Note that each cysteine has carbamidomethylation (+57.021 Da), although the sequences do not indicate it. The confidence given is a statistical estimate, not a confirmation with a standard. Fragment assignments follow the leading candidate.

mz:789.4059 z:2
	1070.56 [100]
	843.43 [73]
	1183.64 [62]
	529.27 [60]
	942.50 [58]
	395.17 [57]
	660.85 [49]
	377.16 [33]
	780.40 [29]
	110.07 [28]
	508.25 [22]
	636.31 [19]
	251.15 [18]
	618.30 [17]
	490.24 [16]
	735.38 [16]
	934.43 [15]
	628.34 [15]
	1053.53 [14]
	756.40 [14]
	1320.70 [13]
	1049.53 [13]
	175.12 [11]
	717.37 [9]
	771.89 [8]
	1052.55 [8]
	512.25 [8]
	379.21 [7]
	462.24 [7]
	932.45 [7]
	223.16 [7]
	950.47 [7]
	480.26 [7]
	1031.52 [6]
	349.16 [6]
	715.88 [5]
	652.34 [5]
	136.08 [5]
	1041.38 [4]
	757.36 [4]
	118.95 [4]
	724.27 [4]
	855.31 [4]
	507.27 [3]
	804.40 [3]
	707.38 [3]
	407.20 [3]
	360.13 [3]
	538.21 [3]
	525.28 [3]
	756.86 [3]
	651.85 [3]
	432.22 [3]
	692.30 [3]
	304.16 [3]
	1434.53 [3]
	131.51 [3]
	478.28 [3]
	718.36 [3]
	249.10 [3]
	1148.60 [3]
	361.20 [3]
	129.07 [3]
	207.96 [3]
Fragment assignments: {"175.12": "y1+", "304.16": "y2+", "432.22": "y4+", "529.27": "y5+", "628.34": "y6+", "756.40": "y7+", "843.43": "y8+", "942.50": "y9+", "1070.56": "y10+", "1183.64": "y11+", "1320.70": "y12+", "660.85": "y12++", "395.17": "b3+", "508.25": "b4+", "636.31": "b5+", "735.38": "b6+", "950.47": "b8+", "1049.53": "b9+", "525.28": "b9++", "512.25": "y5-NH3+", "1052.55": "y10-H2O+", "1053.53": "y10-NH3+", "651.85": "y12-H2O++", "652.34": "y12-NH3++", "715.88": "y13-H2O++", "377.16": "b3-H2O+", "490.24": "b4-H2O+", "618.30": "b5-H2O+", "717.37": "b6-H2O+", "804.40": "b7-H2O+", "932.45": "b8-H2O+", "1031.52": "b9-H2O+", "480.26": "a4+", "707.38": "a6+", "780.40": "parent-H2O++", "129.07": "AG internal", "223.16": "HL-CO internal", "251.15": "HL internal", "379.21": "QHL internal", "478.28": "HLQV internal", "507.27": "QHLQ internal", "110.07": "imm. H"}
Shortlist:
1) EQHLQVSQVPAGER - firm
Modifications: none
Chemical formula: C66H108N22O23
Precursor error: +0.9 ppm
Cleavages seen: 11 of 13
Taxon: Homo sapiens
Order taken from the database: E1-Q2, A11-G12

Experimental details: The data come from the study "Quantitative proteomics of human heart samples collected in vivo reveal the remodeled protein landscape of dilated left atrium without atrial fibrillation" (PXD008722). organism=Homo sapiens. The sample: material: right atrium biopsy; clinical group: mitral valve regurgitation; fraction: 6. The proteins underwent trypsin digestion. MS instrument: Q Exactive | fragmentation: HCD.